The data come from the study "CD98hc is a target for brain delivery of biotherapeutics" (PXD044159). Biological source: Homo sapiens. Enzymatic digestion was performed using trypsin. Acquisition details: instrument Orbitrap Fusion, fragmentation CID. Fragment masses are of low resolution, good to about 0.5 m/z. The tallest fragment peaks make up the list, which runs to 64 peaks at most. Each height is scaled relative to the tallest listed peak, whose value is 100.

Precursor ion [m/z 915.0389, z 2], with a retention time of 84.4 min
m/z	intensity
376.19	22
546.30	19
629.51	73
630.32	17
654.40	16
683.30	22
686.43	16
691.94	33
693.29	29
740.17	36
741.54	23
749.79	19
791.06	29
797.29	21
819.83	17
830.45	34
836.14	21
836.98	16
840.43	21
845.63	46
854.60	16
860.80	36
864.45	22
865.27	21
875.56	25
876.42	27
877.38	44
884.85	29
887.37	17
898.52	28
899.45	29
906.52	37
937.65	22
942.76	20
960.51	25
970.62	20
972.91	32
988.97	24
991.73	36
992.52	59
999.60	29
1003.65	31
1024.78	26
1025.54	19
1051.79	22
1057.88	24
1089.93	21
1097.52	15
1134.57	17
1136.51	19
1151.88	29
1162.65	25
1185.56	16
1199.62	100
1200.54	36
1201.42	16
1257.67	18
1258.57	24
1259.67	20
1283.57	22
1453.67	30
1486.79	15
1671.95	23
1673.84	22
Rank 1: (tmt)-IREEIEHFGIK(tmt)
Match confidence: 0.90
Other possibilities: none
PTMs: a TMT 6/10/11-plex tag on the N-terminus and a TMT 6/10/11-plex tag on K11 | Chemical formula: C78[13C]8H139N19[15N]2O22 | Error: +1.1 ppm | Bonds covered: 5 of 10 | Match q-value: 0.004 | Order taken from the database: R2-E6, G9-I10
Identified fragments:
y1	376.19
y3	546.30
y4	693.29
y5	830.45
b6	999.60
b7	1136.51
b8	1283.57
b10	1453.67
y10	1486.79